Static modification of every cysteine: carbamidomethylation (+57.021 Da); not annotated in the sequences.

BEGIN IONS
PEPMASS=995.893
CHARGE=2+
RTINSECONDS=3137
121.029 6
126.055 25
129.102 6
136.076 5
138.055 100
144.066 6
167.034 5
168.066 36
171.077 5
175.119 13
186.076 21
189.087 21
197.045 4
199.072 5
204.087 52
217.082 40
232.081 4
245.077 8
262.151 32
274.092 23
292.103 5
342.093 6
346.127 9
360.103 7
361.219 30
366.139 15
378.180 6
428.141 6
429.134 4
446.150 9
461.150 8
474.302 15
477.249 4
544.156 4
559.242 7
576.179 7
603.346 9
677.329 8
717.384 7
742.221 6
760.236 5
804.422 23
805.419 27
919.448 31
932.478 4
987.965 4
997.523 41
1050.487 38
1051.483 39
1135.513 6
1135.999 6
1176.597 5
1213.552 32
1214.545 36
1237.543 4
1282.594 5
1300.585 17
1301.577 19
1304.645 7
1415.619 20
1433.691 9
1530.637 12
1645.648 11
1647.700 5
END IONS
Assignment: SEEDDN[+0.9840]SYMDSNEIVSR 0.98
PTMs: deamidation on N6; Elemental formula: C78H119N21O38S; Intensity explained: 49%; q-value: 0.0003; Taxon: Dicentrarchus labrax; Residues the ladder does not order: S1-E2
Peak identities: b2 at 217.082, y9 iso1 at 1051.483, y9 at 1050.487, y10 iso1 at 1214.545, y10 at 1213.552, y2 at 262.151, y8 at 919.448, y3 at 361.219, y7 at 804.422, a2 at 189.087, y12 at 1415.619, y11 iso1 at 1301.577, y11 at 1300.585, y4 at 474.302, y1 at 175.119, y13 at 1530.637, b3 at 346.127, internal DSNE at 446.150, y5 at 603.346, b4 at 461.150, y6 at 717.384, internal EDD at 360.103, b5 at 576.179, internal EDD-18 at 342.093, b2-18 at 199.072, immonium Y at 136.076

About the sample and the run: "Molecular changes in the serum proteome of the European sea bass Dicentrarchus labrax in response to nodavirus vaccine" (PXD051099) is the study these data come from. Sample: Dicentrarchus labrax. Experimental condition: material: blood serum. Digestion was done with trypsin. MS used: Orbitrap Exploris 480.